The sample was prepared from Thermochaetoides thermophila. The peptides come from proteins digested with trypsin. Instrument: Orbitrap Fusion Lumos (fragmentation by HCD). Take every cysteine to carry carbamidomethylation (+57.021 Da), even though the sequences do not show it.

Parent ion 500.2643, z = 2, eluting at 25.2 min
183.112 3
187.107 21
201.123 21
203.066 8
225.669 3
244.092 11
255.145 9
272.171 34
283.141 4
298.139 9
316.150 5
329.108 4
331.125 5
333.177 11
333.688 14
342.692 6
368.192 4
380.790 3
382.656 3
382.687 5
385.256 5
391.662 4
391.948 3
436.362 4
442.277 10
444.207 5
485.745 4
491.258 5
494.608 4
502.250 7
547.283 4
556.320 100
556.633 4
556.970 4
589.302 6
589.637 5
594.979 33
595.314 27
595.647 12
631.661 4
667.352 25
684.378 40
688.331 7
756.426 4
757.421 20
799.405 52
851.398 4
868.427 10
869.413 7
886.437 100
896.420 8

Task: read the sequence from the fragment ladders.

The precursor has m/z 500.2643 and charge 2+, which gives a neutral mass of 998.514 Da.

With water plus a proton (19.018) as the starting point, the y ladder from the C-terminus reads:
y2 272.171: +253.153 = a gap consistent with P + R
y3 385.256: +113.085 = L/I
y4 442.277: +57.021 = G
y ion 556.320: +114.043 = a mass that would fit N, or G + G
y ion 684.378: +128.058 = Q
y ion 799.405: +115.027 = D
y ion 886.437: +87.032 = S
Taking the last y ion from MH+ leaves 113.08 = L/I

b ladder (N-terminus first), start = proton (1.007):
b2 201.123: +200.116 = a gap consistent with L/I + S, or T + V
b3 316.150: +115.027 = D
b4 444.207: +128.057 = Q

What the steps support is LSDQ<114.043>GL<253.153>; they leave the rest open. L is written for L/I.

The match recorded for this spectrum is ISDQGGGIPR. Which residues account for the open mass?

Gap 114.043 -> GG (114.043)
Gap 253.153 -> PR (253.154)
Its calculated mass is 998.515 Da, and the precursor gives 998.514.

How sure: very strong
Peaks accounted for:
- b2-H2O, 183.112
- b2, 201.123
- internal SD, 203.066
- internal DQ, 244.092
- y2-NH3, 255.145
- y2, 272.171
- b3-H2O, 298.139
- b3, 316.150
- internal SDQ, 331.125
- y7(2+), 342.692
- y3, 385.256
- y4, 442.277
- b4, 444.207
- precursor-H2O(2+), 491.258
- y6, 556.320
- y7-NH3, 667.352
- y7, 684.378
- y8, 799.405
- y9-H2O, 868.427
- y9-NH3, 869.413
- y9, 886.437